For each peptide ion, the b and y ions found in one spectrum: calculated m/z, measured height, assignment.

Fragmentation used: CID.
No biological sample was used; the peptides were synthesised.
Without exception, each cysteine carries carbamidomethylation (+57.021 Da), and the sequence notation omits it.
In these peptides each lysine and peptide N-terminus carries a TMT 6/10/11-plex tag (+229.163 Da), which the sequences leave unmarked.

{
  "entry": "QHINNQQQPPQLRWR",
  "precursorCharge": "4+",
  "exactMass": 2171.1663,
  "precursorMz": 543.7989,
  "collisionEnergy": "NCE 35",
  "productMz": [952.548, 839.450, 836.458, 782.908, 771.902, 725.887, 722.415, 668.865, 666.692, 659.347, 610.820, 608.372, 605.656, 604.836, 559.969, 546.791, 522.275, 517.299, 495.288, 484.260, 482.762, 476.777, 446.246, 428.251, 418.732, 379.725, 361.198, 358.229, 318.187, 304.690, 248.147, 175.119],
  "ab": [1, 6, 3, 100, 2, 68, 7, 32, 4, 4, 11, 14, 14, 62, 9, 2, 19, 3, 78, 6, 23, 86, 2, 7, 22, 2, 25, 11, 1, 12, 12, 2],
  "annotation": ["y7", "y13++", "b5", "y12++", "b11++", "y11++", "b4", "y10++", "b14+++", "b9++", "b8++", "b3", "y14+++", "y9++", "y13+++", "b7++", "y12+++", "y3", "b2", "y11+++", "b6++", "y7++", "y10+++", "y6++", "b5++", "y5++", "y2", "b1", "y7+++", "b3++", "b2++", "y1"]
}

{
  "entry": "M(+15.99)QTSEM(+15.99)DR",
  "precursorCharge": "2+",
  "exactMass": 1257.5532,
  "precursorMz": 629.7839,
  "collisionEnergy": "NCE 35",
  "productMz": [1084.449, 882.362, 822.386, 606.312, 566.224, 437.181, 377.206],
  "ab": [4, 1, 3, 2, 100, 2, 1],
  "annotation": ["b7", "y7", "b5", "b3", "y4", "y3", "b1"]
}

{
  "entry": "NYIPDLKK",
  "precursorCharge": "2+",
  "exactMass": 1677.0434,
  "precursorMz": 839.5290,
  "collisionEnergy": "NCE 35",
  "productMz": [1334.845, 1302.782, 1171.781, 1058.697, 961.645, 945.524, 846.618, 832.440, 733.534, 667.926, 651.895, 620.361, 586.394, 529.852, 507.276, 376.276, 344.213],
  "ab": [10, 4, 13, 100, 3, 3, 50, 20, 6, 4, 7, 64, 1, 16, 46, 6, 11],
  "annotation": ["y7", "b7", "y6", "y5", "y4", "b6", "y3", "b5", "y2", "y7++", "b7++", "b3", "y6++", "y5++", "b2", "y1", "b1"]
}

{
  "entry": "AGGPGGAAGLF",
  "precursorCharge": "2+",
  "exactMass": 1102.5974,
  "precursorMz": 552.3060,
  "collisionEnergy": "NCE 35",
  "productMz": [938.526, 825.442, 768.420, 697.383, 626.346, 535.287, 478.266, 407.229, 336.192, 279.170, 166.086],
  "ab": [12, 100, 25, 17, 4, 8, 17, 12, 8, 4, 4],
  "annotation": ["b10", "b9", "b8", "b7", "b6", "y6", "y5", "y4", "y3", "y2", "y1"]
}